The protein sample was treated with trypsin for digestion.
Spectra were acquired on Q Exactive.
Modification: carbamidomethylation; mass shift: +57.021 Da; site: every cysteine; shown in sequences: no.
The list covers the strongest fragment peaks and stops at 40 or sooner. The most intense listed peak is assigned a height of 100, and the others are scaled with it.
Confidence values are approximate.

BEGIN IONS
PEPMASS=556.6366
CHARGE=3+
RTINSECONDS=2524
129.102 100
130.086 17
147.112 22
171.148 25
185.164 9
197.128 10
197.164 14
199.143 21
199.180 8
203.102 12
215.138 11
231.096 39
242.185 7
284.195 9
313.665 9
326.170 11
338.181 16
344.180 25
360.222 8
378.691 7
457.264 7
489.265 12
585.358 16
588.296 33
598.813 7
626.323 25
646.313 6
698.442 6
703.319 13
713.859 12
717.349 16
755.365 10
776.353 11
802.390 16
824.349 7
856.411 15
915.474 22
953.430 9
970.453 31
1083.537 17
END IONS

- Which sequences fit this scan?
  KLTEIINTEHENVK
Conf.: very strong

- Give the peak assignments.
  129.102,y1-H2O
130.086,y1-NH3
147.112,y1
242.185,b2
313.665,y5++
326.170,int. LTE-H2O
344.180,int. LTE
360.222,y3
457.264,b8++
489.265,y4
585.358,b5
598.813,y10++
626.323,y5
698.442,b6
713.859,y12++
755.365,y6
856.411,y7
953.430,y8-NH3
970.453,y8
1083.537,y9

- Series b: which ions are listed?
  b2, b5, b6 and b8.

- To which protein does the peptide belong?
  Glycerol-3-phosphate dehydrogenase [NAD(+)] (LOC115577296, A0A671WUQ5), residues 122 to 135.

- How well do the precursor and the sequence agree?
  Calculation gives m/z 556.6369, hence an error of -0.6 ppm.